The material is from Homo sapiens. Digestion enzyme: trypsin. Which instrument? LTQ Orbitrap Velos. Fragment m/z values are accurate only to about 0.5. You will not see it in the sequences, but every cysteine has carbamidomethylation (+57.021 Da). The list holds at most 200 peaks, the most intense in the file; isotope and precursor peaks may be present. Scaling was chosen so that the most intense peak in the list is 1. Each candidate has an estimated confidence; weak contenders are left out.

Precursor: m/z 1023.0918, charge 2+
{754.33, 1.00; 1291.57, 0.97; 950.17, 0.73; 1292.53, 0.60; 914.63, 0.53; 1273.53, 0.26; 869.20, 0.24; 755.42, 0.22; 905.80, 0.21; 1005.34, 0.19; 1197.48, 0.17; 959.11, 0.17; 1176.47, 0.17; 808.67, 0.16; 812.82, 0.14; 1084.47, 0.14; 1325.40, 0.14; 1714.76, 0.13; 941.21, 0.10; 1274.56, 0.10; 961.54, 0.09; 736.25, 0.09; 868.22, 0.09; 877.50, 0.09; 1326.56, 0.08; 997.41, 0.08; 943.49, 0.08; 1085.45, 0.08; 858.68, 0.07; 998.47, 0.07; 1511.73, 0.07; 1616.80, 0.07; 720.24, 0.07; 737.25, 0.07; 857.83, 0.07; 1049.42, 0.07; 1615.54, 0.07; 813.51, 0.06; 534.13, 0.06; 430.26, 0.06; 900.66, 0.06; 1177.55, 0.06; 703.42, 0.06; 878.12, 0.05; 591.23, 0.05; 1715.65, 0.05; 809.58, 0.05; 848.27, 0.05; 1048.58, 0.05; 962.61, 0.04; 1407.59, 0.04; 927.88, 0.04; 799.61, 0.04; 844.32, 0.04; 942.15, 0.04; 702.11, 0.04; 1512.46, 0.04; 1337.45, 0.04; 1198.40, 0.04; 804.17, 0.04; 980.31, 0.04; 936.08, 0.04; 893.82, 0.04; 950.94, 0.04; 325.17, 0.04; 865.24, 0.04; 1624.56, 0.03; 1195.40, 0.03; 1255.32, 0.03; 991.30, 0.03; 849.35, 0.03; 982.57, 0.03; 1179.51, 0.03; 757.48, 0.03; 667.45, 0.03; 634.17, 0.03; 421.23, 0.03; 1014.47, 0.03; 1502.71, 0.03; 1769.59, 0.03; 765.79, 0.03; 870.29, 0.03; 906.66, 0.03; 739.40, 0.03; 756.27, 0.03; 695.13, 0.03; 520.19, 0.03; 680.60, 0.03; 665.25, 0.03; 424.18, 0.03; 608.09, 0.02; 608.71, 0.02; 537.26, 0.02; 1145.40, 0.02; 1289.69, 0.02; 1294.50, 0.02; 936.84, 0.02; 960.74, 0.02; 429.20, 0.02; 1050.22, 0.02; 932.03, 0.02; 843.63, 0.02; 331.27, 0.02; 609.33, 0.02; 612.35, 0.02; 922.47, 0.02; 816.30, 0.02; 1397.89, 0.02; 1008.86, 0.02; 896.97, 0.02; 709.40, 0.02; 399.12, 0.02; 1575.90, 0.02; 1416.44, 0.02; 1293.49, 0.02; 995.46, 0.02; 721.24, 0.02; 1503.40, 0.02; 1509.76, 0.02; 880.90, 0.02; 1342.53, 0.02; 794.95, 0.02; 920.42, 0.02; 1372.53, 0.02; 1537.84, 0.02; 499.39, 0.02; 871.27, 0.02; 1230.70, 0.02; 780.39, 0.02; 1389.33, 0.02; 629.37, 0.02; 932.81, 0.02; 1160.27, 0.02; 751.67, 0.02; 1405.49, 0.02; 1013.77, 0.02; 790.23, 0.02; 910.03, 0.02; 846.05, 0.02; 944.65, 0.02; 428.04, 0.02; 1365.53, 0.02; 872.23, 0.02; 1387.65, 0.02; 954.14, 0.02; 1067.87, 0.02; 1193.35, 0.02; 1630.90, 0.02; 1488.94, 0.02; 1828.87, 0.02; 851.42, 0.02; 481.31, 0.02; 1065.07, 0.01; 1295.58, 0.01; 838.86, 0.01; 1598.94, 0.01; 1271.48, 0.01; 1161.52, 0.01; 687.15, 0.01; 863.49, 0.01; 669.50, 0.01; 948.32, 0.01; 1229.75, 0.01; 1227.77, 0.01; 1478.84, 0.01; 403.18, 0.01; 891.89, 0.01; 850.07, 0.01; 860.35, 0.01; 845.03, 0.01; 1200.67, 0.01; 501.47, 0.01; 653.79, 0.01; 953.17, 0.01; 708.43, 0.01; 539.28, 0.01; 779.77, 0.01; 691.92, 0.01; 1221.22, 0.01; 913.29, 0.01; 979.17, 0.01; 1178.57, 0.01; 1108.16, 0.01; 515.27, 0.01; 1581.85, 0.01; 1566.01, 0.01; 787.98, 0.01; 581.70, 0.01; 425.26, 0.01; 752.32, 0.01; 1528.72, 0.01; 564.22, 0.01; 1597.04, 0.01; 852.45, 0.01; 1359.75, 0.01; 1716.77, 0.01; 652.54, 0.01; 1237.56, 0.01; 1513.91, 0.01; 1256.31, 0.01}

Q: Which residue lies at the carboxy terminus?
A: It is lysine (K).

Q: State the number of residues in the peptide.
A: It has 18 residues.

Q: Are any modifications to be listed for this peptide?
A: No reportable modification.

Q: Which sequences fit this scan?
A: {"YKELGEKLSKDPNIVIAK": 0.99}

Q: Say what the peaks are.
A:
* 430.26 = y4
* 754.33 = y7 +PNI
* 869.20 = y8 +D
* 997.41 = y9 +K
* 1084.47 = y10 +S
* 1197.48 = y11 +L
* 1511.73 = y14 +GEK
* 812.82 = y15^2 +L
* 877.50 = y16^2 +E
* 534.13 = b4
* 591.23 = b5 +G
* 720.24 = b6 +E
* 848.27 = b7 +K
* 961.54 = b8 +L
* 1176.47 = b10 +SK
* 1291.57 = b11 +D
* 1502.71 = b13 +PN
* 1714.76 = b15 +IV
* 914.63 = b16^2 +I
* 950.17 = b17^2 +A
* 736.25 = y7-H2O
* 1179.51 = y11-H2O
* 702.11 = b6-H2O
* 1273.53 = b11-H2O
* 721.24 = b6 13C
* 755.42 = y7 13C
* 849.35 = b7 13C
* 870.29 = y8 13C
* 962.61 = b8 13C
* 1085.45 = y10 13C
* 1177.55 = b10 13C
* 1198.40 = y11 13C
* 1274.56 = b11-H2O 13C
* 1292.53 = b11 13C
* 1715.65 = b15 13C